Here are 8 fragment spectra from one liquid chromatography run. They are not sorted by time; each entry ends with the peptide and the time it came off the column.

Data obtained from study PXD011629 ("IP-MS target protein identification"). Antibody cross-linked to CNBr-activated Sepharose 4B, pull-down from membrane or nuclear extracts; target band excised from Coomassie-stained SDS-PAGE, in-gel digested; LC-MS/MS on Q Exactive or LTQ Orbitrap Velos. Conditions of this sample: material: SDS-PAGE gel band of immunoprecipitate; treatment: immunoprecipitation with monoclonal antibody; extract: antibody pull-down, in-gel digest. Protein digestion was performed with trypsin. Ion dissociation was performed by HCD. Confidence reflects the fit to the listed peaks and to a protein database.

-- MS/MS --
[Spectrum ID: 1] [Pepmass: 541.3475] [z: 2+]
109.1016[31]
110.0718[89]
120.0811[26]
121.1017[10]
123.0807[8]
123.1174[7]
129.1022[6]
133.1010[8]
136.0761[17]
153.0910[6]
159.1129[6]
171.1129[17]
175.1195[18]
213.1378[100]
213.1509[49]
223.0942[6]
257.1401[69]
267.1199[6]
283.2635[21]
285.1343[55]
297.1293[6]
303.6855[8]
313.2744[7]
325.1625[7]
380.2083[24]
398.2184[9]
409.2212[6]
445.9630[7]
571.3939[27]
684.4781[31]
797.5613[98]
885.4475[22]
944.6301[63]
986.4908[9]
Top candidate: HFLIGILLR, probability 99%
Peak identities: 175.12 (y1), 571.39 (y5), 684.48 (y6), 797.56 (y7), 944.63 (y8), 285.13 (b2), 398.22 (b3), 380.21 (b3-H2O), 257.14 (a2), 171.11 (int. IG), 110.07 (immonium H), 120.08 (immonium F)
Elution time: 60.1 minutes

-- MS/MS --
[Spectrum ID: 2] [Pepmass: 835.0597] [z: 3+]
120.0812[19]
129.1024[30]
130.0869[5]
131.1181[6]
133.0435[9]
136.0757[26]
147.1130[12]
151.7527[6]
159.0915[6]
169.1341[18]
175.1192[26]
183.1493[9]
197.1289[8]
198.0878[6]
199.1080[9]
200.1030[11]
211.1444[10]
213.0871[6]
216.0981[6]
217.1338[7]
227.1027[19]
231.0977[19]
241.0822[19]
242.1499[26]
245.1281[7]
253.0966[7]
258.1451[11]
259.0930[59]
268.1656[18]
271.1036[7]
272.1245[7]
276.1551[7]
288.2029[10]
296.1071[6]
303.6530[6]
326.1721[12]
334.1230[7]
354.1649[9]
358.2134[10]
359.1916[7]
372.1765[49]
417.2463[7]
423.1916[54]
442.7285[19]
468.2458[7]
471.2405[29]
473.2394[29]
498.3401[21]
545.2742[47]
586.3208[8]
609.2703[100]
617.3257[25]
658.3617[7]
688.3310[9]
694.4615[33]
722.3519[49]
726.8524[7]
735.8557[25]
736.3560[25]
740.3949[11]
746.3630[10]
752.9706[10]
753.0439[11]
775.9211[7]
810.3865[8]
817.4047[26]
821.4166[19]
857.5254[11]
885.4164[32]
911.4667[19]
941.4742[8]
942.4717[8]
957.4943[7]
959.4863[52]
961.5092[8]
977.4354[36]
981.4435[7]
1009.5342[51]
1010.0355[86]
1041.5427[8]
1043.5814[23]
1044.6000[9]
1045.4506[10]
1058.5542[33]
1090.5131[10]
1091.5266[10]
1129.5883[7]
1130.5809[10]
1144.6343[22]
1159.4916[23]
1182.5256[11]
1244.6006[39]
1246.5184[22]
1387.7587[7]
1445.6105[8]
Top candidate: LPFLDSQTGVAQSNC[+57.0215]YIWM[+15.9949]EK, probability 99%
Peak identities: 147.11 (y1), 276.16 (y2), 423.19 (y3), 609.27 (y4), 722.35 (y5), 885.42 (y6), 1045.45 (y7), 1159.49 (y8), 1246.52 (y9), 1445.61 (y11), 211.14 (b2), 358.21 (b3), 586.32 (b5), 959.49 (b9), 1058.55 (b10), 1129.59 (b11), 129.10 (y1-H2O), 130.09 (y1-NH3), 258.15 (y2-H2O), 359.19 (y3-CH4SO), 545.27 (y4-CH4SO), 821.42 (y6-CH4SO), 981.44 (y7-CH4SO), 1182.53 (y9-CH4SO), 941.47 (b9-H2O), 183.15 (a2), 473.24 (int. PFLD), 688.33 (int. PFLDSQ), 120.08 (immonium F), 133.04 (immonium C(cam)), 136.08 (immonium Y), 159.09 (immonium W), 942.47 (b9-H2O isotope)
Elution time: 56.7 minutes

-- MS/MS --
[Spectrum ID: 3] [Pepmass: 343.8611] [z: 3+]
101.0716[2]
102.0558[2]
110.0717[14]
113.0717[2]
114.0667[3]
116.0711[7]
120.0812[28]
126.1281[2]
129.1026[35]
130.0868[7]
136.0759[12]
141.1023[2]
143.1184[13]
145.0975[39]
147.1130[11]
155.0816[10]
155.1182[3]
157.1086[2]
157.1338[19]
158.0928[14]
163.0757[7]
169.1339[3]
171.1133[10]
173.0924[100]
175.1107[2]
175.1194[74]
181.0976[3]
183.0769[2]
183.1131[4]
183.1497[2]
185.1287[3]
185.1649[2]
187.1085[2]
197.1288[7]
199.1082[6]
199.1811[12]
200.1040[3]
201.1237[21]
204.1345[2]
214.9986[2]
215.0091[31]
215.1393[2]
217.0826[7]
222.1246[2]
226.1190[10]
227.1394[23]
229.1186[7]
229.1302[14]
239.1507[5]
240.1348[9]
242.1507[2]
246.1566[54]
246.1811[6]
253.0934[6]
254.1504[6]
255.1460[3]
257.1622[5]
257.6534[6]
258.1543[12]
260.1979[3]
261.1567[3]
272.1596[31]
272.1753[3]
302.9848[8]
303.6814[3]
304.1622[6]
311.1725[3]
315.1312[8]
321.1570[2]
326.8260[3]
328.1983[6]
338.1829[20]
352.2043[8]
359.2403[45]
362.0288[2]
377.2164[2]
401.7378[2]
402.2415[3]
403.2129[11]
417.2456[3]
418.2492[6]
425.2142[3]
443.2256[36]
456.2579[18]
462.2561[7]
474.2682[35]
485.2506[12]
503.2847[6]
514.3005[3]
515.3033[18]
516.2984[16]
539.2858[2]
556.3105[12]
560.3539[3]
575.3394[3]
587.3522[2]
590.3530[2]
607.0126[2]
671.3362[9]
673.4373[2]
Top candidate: KQADLDLAR, probability 99%
Peak identities: 175.12 (y1), 246.16 (y2), 359.24 (y3), 474.27 (y4), 587.35 (y5), 257.16 (b2), 328.20 (b3), 443.23 (b4), 556.31 (b5), 671.34 (b6), 157.11 (y1-H2O), 158.09 (y1-NH3), 229.13 (y2-NH3), 456.26 (y4-H2O), 239.15 (b2-H2O), 240.13 (b2-NH3), 311.17 (b3-NH3), 425.21 (b4-H2O), 539.29 (b5-NH3), 338.18 (precursor-NH3^3), 315.13 (int. QAD), 101.07 (immonium Q)
Elution time: 26.1 minutes

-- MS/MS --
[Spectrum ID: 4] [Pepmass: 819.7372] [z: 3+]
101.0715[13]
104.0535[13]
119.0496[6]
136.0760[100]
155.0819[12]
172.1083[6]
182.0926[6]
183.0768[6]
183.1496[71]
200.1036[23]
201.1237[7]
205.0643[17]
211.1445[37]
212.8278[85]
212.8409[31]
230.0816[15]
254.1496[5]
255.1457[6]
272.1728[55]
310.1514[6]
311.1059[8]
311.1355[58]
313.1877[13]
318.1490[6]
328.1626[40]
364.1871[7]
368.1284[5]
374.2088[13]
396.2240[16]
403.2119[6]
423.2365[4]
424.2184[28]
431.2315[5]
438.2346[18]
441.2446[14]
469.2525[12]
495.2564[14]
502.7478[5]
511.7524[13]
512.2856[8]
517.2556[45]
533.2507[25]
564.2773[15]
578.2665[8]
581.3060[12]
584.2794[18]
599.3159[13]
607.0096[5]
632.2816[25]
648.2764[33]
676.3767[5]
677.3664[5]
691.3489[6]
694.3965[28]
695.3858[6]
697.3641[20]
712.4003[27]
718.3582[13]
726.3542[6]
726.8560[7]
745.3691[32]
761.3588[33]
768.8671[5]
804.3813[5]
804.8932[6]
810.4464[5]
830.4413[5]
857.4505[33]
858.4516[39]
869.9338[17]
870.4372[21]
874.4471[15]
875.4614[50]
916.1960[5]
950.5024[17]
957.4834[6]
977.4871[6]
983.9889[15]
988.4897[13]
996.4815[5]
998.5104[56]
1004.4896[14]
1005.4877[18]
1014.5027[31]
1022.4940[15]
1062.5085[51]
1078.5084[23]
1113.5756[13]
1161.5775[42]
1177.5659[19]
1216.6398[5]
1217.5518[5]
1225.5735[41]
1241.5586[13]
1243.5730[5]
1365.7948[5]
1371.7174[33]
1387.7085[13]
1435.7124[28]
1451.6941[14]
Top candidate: QAQIASLYM[+15.9949]PLYGM[+15.9949]LLDNMPR, probability 98%
Peak identities: 272.17 (y2), 403.21 (y3), 517.26 (y4), 632.28 (y5), 745.37 (y6), 858.45 (y7), 1005.49 (y8), 1062.51 (y9), 1225.57 (y10), 1435.71 (y12), 718.36 (y12^2), 200.10 (b2), 328.16 (b3), 441.24 (b4), 512.29 (b5), 599.32 (b6), 712.40 (b7), 875.46 (b8), 1022.49 (b9), 255.15 (y2-NH3), 998.51 (y9-CH4SO), 1161.58 (y10-CH4SO), 1371.72 (y12-CH4SO), 182.09 (b2-H2O), 183.08 (b2-NH3), 310.15 (b3-H2O), 311.14 (b3-NH3), 423.24 (b4-H2O), 424.22 (b4-NH3), 495.26 (b5-NH3), 581.31 (b6-H2O), 694.40 (b7-H2O), 857.45 (b8-H2O), 1004.49 (b9-H2O), 101.07 (a1), 172.11 (a2), 183.15 (int. PL-CO), 201.12 (int. SL), 205.06 (int. GM[+15.9949]), 211.14 (int. PL), 311.11 (int. YM[+15.9949]), 313.19 (int. AQI), 318.15 (int. GM[+15.9949]L), 364.19 (int. SLY), 368.13 (int. YGM[+15.9949]), 374.21 (int. PLY), 431.23 (int. PLYG), 578.27 (int. PLYGM[+15.9949]), 691.35 (int. PLYGM[+15.9949]L), 104.05 (immonium M), 136.08 (immonium Y)
Elution time: 66.4 minutes

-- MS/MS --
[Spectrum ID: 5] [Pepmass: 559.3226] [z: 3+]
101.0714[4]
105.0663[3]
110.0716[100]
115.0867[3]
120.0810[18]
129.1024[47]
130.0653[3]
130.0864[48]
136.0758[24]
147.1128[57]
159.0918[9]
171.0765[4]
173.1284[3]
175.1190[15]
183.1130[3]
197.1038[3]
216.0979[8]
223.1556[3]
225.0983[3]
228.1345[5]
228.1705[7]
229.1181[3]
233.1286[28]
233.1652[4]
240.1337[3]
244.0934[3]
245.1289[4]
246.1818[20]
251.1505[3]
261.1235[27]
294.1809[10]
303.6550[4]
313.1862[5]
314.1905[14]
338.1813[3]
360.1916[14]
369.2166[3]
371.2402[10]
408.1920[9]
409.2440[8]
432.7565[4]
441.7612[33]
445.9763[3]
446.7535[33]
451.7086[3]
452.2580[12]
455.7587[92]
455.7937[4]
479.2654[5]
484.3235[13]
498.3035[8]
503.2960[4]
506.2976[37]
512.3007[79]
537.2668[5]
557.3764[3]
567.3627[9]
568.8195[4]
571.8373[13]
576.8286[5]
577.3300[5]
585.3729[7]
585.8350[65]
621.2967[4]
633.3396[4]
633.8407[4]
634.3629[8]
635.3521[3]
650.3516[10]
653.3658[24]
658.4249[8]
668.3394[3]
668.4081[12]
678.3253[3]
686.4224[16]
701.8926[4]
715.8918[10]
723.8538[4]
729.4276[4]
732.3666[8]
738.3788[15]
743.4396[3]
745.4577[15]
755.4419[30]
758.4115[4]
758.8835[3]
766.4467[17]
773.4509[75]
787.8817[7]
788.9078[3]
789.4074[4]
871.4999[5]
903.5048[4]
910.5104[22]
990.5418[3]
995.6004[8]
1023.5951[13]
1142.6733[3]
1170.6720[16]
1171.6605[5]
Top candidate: RTILTTSHLFPYVK, probability 99%
Peak identities: 147.11 (y1), 246.18 (y2), 409.24 (y3), 506.30 (y4), 653.37 (y5), 766.45 (y6), 903.50 (y7), 452.26 (y7^2), 990.54 (y8), 371.24 (b3), 484.32 (b4), 585.37 (b5), 686.42 (b6), 773.45 (b7), 910.51 (b8), 455.76 (b8^2), 1023.60 (b9), 512.30 (b9^2), 1170.67 (b10), 585.84 (b10^2), 634.36 (b11^2), 715.89 (b12^2), 129.10 (y1-H2O), 130.09 (y1-NH3), 228.17 (y2-H2O), 567.36 (b5-H2O), 668.41 (b6-H2O), 755.44 (b7-H2O), 446.75 (b8-H2O^2), 503.30 (b9-H2O^2), 576.83 (b10-H2O^2), 557.38 (a5), 658.42 (a6), 745.46 (a7), 995.60 (a9), 1142.67 (a10), 197.10 (int. SH-CO), 223.16 (int. HL-CO), 225.10 (int. SH), 233.13 (int. PY-CO), 245.13 (int. FP), 251.15 (int. HL), 261.12 (int. PY), 338.18 (int. SHL), 360.19 (int. PYV), 408.19 (int. FPY), 110.07 (immonium H), 120.08 (immonium F), 136.08 (immonium Y), 577.33 (b10-H2O^2 isotope)
Elution time: 46.2 minutes

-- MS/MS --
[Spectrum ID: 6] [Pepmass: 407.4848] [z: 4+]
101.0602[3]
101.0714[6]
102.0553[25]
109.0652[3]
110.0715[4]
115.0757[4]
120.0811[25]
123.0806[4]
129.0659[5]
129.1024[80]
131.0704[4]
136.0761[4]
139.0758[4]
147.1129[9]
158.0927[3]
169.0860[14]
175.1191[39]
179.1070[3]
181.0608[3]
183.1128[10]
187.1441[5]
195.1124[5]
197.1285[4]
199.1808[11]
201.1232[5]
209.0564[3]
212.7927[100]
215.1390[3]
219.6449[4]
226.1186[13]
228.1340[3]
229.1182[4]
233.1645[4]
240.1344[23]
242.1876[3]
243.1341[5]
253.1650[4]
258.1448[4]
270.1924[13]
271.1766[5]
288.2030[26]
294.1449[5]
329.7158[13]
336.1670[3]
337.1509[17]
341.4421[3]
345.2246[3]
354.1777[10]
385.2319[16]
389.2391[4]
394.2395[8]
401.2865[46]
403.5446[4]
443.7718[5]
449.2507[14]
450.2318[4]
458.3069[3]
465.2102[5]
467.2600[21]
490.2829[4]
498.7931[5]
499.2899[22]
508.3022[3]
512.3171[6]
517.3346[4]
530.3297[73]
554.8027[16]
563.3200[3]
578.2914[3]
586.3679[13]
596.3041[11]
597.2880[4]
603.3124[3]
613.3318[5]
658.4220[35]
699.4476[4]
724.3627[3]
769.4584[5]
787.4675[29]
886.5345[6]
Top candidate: QNKLEQVEKELLR, probability 98%
Peak identities: 175.12 (y1), 288.20 (y2), 401.29 (y3), 530.33 (y4), 658.42 (y5), 329.72 (y5^2), 787.47 (y6), 394.24 (y6^2), 886.53 (y7), 443.77 (y7^2), 613.33 (b5), 158.09 (y1-NH3), 270.19 (y2-H2O), 271.18 (y2-NH3), 512.32 (y4-H2O), 769.46 (y6-H2O), 385.23 (y6-H2O^2), 498.79 (y8-H2O^2), 499.29 (y8-NH3^2), 563.32 (y9-H2O^2), 354.18 (b3-NH3), 467.26 (b4-NH3), 596.30 (b5-NH3), 724.36 (b6-NH3), 101.07 (a1), 201.12 (int. VE-CO), 215.14 (int. LE-CO), 228.13 (int. QV), 229.12 (int. VE), 240.13 (int. EK-H2O), 242.19 (int. KL), 243.13 (int. LE), 258.14 (int. EK), 102.06 (immonium E)
Elution time: 46.3 minutes

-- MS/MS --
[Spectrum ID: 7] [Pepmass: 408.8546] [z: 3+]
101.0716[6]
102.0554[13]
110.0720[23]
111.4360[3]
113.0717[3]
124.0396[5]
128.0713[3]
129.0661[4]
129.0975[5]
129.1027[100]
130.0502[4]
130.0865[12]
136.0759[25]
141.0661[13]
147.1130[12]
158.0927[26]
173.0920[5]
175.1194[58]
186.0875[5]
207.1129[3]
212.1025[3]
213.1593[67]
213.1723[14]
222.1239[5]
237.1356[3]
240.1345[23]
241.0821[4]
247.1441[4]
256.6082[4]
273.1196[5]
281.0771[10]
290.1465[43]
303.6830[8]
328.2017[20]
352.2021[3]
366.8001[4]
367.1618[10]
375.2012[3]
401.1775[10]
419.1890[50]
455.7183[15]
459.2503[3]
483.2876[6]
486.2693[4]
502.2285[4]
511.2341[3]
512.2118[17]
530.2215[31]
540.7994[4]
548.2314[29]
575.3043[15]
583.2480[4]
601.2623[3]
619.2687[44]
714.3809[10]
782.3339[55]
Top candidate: NAEKYAEEDR, probability 99%
Peak identities: 175.12 (y1), 290.15 (y2), 419.19 (y3), 548.23 (y4), 619.27 (y5), 782.33 (y6), 455.72 (y7^2), 186.09 (b2), 273.12 (y2-NH3), 401.18 (y3-H2O), 530.22 (y4-H2O), 601.26 (y5-H2O), 511.23 (y8-H2O^2), 158.09 (a2), 102.06 (immonium E), 136.08 (immonium Y)
Elution time: 20.7 minutes

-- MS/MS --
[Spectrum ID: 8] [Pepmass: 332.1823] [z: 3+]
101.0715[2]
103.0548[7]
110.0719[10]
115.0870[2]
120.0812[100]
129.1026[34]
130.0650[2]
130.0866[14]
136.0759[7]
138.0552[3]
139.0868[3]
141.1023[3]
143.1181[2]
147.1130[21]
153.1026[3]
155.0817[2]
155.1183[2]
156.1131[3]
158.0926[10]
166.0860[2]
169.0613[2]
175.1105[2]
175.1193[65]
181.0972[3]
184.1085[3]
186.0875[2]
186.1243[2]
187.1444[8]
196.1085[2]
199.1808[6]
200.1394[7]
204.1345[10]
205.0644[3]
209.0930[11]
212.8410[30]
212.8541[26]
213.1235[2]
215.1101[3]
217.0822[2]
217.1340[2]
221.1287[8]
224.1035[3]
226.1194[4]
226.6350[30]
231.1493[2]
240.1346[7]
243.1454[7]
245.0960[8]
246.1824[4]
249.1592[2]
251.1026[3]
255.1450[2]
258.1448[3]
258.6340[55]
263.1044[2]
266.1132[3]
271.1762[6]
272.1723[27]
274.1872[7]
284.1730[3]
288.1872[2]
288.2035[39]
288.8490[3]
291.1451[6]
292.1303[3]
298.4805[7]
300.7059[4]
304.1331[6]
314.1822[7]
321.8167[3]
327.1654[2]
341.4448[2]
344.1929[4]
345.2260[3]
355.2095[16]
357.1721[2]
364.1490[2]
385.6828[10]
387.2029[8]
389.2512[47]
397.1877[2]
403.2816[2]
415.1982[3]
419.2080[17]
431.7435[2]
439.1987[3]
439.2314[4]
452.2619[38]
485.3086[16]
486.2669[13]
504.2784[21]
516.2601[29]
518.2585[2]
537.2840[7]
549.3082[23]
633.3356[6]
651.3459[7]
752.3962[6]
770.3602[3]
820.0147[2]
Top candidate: NKTFDTLR, probability 99%
Peak identities: 175.12 (y1), 288.20 (y2), 389.25 (y3), 504.28 (y4), 651.35 (y5), 752.40 (y6), 243.15 (b2), 344.19 (b3), 158.09 (y1-NH3), 271.18 (y2-NH3), 186.12 (y3-H2O^2), 486.27 (y4-H2O), 633.34 (y5-H2O), 431.74 (y7-H2O^2), 226.12 (b2-NH3), 327.17 (b3-NH3), 364.15 (int. TFD), 120.08 (immonium F)
Elution time: 25.8 minutes